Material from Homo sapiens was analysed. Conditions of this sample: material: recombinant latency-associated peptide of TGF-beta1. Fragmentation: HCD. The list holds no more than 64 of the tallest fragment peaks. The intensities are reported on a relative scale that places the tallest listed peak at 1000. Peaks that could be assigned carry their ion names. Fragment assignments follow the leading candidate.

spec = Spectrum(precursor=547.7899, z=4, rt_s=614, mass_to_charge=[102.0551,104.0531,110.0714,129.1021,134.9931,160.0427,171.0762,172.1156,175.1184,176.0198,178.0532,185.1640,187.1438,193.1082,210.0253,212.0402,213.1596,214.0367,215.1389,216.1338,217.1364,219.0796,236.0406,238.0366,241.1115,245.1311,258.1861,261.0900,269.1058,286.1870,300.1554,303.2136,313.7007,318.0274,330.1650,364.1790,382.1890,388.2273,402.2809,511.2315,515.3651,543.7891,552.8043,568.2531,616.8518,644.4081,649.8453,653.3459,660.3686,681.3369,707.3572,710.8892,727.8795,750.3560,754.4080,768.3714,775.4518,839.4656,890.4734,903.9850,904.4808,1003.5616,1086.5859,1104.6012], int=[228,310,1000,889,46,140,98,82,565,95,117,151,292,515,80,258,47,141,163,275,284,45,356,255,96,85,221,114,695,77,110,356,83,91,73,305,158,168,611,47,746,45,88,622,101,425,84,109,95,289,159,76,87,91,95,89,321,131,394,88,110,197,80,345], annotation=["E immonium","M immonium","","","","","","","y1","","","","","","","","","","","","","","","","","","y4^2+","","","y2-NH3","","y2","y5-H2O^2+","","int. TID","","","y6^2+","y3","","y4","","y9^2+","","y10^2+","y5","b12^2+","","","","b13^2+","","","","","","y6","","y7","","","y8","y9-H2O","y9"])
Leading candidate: [Acetyl]-RPAAGLSTC[Carbamidomethyl]KTIDMELVKR
Estimated confidence: 90%
Precursor mass error: -9.1 ppm